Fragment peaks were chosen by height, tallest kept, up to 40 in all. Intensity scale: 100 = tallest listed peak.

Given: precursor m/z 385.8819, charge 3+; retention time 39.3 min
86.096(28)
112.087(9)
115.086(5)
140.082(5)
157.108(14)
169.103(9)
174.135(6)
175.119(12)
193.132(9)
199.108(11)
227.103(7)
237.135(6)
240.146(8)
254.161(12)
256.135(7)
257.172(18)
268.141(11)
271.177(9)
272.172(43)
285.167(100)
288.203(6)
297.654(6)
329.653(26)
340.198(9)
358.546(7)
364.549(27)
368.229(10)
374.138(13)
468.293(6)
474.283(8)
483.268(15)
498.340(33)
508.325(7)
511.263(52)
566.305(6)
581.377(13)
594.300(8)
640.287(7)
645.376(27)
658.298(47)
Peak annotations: immonium L/I = 86.096, immonium R-NH3 = 112.087, y3^2 = 193.132, PE-CO internal = 199.108, PE internal = 227.103, PR internal = 254.161, b4^2 = 256.135, a2 = 257.172, b2-NH3 = 268.141, y2-NH3 = 271.177, b2 = 285.167, y2 = 288.203, b5^2 = 329.653, parent-CH4SO^3 = 364.549, y3-NH3 = 368.229, PEM(+15.99) internal = 374.138, a4 = 483.268, y4 = 498.340, b4 = 511.263, y5-CH4SO = 581.377, b5-CH4SO = 594.300, b5-H2O = 640.287, y5 = 645.376, b5 = 658.298
Possible sequences:
1. RQPEM(+15.99)IPRI, 0.99
Share of listed intensity explained: 76% | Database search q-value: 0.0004 | Organism: Homo sapiens

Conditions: Source species: Homo sapiens. Recorded for this sample: run type: fraction series; strain: SK-N-MC expressing HLA-A*02:01; material: cells; health: Ewing sarcoma; treatment: interferon gamma; dose: 100 IU/mL; time: 24 h; extract: HLA class I peptides (bb7.2 immunoprecipitation); fraction: 10. There was no protease digestion in this experiment. The measurements used Orbitrap Fusion as the mass spectrometer and HCD for fragmentation.